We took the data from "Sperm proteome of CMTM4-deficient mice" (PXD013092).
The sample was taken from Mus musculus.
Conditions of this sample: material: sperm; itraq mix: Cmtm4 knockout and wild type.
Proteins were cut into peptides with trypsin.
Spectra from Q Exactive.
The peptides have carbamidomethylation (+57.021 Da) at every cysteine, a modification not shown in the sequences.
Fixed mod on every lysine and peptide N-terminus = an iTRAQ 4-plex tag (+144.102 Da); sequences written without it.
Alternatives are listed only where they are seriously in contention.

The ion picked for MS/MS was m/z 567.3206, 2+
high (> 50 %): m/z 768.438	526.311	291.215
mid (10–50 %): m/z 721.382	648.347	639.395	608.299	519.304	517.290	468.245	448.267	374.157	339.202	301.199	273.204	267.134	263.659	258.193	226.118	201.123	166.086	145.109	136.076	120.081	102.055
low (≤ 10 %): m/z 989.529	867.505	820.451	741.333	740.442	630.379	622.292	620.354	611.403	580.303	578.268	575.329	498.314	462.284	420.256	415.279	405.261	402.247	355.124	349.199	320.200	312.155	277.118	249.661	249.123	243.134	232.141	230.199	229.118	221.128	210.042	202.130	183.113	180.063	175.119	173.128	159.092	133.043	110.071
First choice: GVPQIEVTF (firm)
PTMs: only the fixed ones | Chemical formula: C50[13C]3H84N11[15N]O15 | Share of listed intensity explained: 50%
What each peak is:
imm. E: 102.055
imm. F: 120.081
whole tag: 145.109
y1+: 166.086
b1+: 202.130
y2-H2O+: 249.123
y2+: 267.134
a2+: 273.204
b2+: 301.199
internal PQI: 339.202
internal PQIE: 468.245
a4+: 498.314
b4+: 526.311
a5+: 611.403
b5+: 639.395
a6+: 740.442
b6+: 768.438
b7+: 867.505